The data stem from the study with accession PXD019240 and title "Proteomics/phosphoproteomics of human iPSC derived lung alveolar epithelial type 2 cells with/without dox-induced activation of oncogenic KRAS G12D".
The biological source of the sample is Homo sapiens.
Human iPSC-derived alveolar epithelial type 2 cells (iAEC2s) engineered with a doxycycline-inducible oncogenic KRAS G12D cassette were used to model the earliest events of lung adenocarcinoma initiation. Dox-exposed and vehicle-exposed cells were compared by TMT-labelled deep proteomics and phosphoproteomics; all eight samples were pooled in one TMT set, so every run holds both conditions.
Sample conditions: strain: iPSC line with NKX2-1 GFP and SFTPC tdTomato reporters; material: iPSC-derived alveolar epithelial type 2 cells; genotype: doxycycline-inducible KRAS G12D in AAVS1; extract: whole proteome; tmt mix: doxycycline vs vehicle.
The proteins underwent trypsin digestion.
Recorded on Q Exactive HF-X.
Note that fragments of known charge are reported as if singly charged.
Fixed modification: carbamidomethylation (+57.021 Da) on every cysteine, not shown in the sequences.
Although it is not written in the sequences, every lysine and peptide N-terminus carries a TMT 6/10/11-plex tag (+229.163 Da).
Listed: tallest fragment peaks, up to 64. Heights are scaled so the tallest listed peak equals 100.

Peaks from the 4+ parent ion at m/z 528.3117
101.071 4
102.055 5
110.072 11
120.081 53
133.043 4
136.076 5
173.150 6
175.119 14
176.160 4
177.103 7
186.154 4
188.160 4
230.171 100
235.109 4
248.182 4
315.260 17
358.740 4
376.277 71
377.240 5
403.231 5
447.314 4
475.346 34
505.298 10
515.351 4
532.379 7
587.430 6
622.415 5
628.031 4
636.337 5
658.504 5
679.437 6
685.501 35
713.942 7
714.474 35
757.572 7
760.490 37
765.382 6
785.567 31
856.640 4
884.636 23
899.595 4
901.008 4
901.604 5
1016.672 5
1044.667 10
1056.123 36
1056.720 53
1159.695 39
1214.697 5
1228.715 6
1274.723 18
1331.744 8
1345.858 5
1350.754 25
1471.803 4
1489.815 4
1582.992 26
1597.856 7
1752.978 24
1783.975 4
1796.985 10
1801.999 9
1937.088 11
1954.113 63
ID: FQMELKDVERK - 95%
Mods: only the fixed ones | Calculated mass: 2109.2225 Da | Matched intensity: 34% | Bonds covered: 7 of 10 | Source protein: DNA repair protein RAD50 (RAD50, Q92878) | Location: 798-808 | Order not fixed by the main ion series: L5-D7, V8-E9
Fragment assignments: 230.171 cleaved tag; 376.277 y1; 120.081 immonium F; 760.490 y4; 1350.754 b7; 505.298 b2; 532.379 y2; 765.382 b4; 636.337 b3; 377.240 b1; 1345.858 y7; 102.055 immonium E; 515.351 y2-NH3; 101.071 immonium Q